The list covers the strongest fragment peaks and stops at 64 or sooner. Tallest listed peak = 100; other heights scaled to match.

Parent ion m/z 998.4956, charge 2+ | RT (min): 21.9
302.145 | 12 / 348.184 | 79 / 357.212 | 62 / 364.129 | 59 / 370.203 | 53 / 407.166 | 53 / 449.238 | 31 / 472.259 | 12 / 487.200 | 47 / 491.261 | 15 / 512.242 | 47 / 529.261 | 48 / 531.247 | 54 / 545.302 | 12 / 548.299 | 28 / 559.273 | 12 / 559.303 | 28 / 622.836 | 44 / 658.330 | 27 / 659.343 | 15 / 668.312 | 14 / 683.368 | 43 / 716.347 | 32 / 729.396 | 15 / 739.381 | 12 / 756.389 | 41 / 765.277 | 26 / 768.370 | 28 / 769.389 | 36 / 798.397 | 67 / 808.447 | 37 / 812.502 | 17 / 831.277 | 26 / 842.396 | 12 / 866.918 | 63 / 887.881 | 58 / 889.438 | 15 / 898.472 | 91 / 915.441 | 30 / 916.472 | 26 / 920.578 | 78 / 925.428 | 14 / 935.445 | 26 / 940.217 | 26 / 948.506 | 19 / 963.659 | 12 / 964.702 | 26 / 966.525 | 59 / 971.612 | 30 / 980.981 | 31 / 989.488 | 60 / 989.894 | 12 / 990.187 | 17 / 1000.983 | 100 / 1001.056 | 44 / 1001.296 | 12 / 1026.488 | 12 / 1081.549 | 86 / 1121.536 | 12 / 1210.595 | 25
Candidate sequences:
1) AETVEKQEDGTFIVTSNK (70%)
2) AETIDKQEDGTFIVTSNK (15%)
Observed mass: 1994.977 Da
Fragment matches, assuming the first: [(898.472, "y16++"), (1081.549, "y10+"), (348.184, "y3+"), (798.397, "y14++"), (357.212, "internal-VEK"), (989.488, "parent-H2O++"), (966.525, "y9+"), (512.242, "b5-H2O+"), (808.447, "y7+"), (716.347, "b13-NH3++"), (449.238, "y4+"), (915.441, "b8+"), (548.299, "y5+"), (658.330, "b6+"), (1210.595, "y11+"), (948.506, "y9-H2O+"), (889.438, "y16-H2O++"), (668.312, "b12++"), (925.428, "b17++")]

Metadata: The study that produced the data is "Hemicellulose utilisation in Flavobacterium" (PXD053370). This one is from Flavobacterium sp. F52. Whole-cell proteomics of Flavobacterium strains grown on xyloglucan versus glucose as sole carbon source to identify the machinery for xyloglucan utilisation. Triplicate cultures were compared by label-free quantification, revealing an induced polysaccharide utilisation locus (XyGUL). Conditions of this sample: strain: DSM2064 (UW101); material: whole cells; medium: minimal A medium with glucose. The protease here was trypsin. Mass spectrometer used: Orbitrap Fusion.